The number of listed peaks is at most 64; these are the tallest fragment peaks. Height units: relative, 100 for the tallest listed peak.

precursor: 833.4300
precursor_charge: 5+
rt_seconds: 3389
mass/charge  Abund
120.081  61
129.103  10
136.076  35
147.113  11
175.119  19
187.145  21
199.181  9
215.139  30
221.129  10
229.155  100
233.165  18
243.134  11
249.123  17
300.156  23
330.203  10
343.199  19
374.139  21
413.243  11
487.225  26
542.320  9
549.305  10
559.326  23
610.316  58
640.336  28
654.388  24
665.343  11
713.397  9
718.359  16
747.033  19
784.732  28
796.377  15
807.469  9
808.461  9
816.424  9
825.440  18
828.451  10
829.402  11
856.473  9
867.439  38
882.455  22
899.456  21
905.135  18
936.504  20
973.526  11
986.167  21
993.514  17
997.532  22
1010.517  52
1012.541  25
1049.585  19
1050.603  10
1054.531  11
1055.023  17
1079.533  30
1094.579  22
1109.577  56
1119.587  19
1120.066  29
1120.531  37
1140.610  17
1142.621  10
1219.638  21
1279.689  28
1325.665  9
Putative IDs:
1. LEGLIQPDDLINQLTFIMDANQTYLVSERLEREER isolated at M+1 (prob. 55%)
2. LEGLIQPDDLINQLTFIMDAN(deam)QTYLVSERLEREER (prob. 10%)
3. LEGLIQPDDLINQLTFIMDANQ(deam)TYLVSERLEREER (prob. 10%)
4. LEGLIQPDDLIN(deam)QLTFIMDANQTYLVSERLEREER (prob. 5%)
Measured neutral mass: 4162.114 Da (M+1 peak)
Labelled peaks for the leading candidate: 175.119 (y1) | 718.359 (y5) | 1054.531 (y17²⁺) | 1120.066 (y18²⁺) | 747.033 (y18³⁺) | 784.732 (y19³⁺) | 867.439 (y21³⁺) | 905.135 (y22³⁺) | 243.134 (b2) | 300.156 (b3) | 413.243 (b4) | 654.388 (b6) | 1094.579 (b10) | 215.139 (a2) | 343.199 (int(QLT)) | 120.081 (immonium F) | 136.076 (immonium Y)

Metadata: The sample was taken from Homo sapiens. Proteins were cut into peptides with trypsin. How were the ions fragmented? By HCD.